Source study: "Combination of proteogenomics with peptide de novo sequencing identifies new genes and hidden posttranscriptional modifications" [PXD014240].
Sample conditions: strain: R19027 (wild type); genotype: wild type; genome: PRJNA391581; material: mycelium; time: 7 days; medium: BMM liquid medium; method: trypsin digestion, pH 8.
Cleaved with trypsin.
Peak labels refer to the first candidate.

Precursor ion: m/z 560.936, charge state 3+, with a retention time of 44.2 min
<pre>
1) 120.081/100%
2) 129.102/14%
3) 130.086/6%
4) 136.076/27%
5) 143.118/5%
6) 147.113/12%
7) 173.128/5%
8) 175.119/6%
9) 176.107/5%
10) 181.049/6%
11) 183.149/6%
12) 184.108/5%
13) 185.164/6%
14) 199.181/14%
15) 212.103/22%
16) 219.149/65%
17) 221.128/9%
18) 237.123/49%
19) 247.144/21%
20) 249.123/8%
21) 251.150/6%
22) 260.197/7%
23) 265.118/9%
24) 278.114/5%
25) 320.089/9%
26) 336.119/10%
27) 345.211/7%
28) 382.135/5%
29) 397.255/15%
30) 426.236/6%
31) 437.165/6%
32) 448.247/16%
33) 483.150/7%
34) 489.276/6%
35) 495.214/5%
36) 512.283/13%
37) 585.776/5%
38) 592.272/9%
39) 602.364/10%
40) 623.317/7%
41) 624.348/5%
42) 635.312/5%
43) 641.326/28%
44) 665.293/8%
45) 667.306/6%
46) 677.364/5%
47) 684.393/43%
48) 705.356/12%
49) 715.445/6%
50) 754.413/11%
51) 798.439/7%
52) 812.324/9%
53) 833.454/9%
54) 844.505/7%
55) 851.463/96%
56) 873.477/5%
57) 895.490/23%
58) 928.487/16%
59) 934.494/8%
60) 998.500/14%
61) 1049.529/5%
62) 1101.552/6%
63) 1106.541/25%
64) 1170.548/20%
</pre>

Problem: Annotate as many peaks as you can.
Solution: y1 +K 147.113, y2 +L 260.197, y3 +H 397.255, y4 +D 512.283, y5 +E 641.326, y6 +L 754.413, y7 +P 851.463, y7++ 426.236, y8 +M[Oxidation] 998.500, y10 +GD 1170.548, y10++ 585.776, y11++ +Y 667.306, b2 +VF 247.144, y1-H2O 129.102, y1-NH3 130.086, y5-H2O 623.317, y7-H2O 833.454, y8-CH4SO 934.494, y9-CH4SO 1049.529, y10-CH4SO 1106.541, y11-CH4SO++ 635.312, b6-H2O 665.293, b7-H2O 812.324, a2 219.149, FT-CO internal 221.128, TY-CO internal 237.123, FT internal 249.123, HL internal 251.150, TY internal 265.118, GDM[Oxidation] internal 320.089, YGD internal 336.119, EDH internal 382.135, TYGD internal 437.165, PLEDH internal 592.272, PLEDHL internal 705.356, imm. F 120.081, imm. Y 136.076

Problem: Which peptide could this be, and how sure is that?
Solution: VFTYGDM[Oxidation]PLEDHLK, 99%
Looks chimeric with: LLPNPELPTK, charge 2, m/z 561.33; its peaks: y3 345.211, y6 684.393, y7 798.439, y8 895.490